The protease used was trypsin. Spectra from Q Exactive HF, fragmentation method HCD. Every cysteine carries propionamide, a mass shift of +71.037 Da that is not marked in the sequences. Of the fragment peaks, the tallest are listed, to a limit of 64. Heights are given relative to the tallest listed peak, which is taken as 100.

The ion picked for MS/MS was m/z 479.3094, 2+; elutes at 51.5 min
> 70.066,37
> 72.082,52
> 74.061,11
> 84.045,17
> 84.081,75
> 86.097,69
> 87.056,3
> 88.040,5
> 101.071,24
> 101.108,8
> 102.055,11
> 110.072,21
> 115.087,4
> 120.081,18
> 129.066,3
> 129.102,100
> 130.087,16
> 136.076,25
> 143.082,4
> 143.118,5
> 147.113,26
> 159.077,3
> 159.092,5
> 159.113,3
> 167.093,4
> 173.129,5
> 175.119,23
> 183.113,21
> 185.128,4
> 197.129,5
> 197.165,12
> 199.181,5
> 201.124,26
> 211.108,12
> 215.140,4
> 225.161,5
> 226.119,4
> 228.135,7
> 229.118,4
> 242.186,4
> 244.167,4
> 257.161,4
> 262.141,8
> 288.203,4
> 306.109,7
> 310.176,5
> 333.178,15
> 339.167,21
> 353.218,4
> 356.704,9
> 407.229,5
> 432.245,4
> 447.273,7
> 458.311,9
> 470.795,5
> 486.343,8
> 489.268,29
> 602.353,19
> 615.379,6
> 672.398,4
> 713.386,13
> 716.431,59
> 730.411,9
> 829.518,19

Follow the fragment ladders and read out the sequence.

The precursor at m/z 479.3094 with charge 2+ has a neutral mass of 956.604 Da.

The y ladder begins at 19.018 (water plus a proton) and is read from the C-terminus:
y1 175.119: +156.101 = R
y? 486.343: +311.224 = an unresolved gap
y? 615.379: +129.036 = E
y? 716.431: +101.052 = T
y? 829.518: +113.087 = L/I
MH+ minus the last y ion: 128.09 = K

Together the steps give KLTE<311.224>R, with each open stretch written as its mass. Read L as L or I.

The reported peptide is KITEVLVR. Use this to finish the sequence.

Gap 311.224 -> VLV (311.221)
Its calculated mass is 956.602 Da, and the precursor gives 956.604.

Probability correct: 99%
What each peak is: y1 +R (175.119), y4 +VLV (486.343), y5 +E (615.379), y6 +T (716.431), y7 +I (829.518), b2 +KI (242.186), y2-NH3 (257.161), b2-NH3 (225.161), a1 (101.108), p-NH3++ (470.795), V immonium (72.082), T immonium (74.061), E-H2O immonium (84.045), K-NH3 immonium (84.081), L/I immonium (86.097), E immonium (102.055)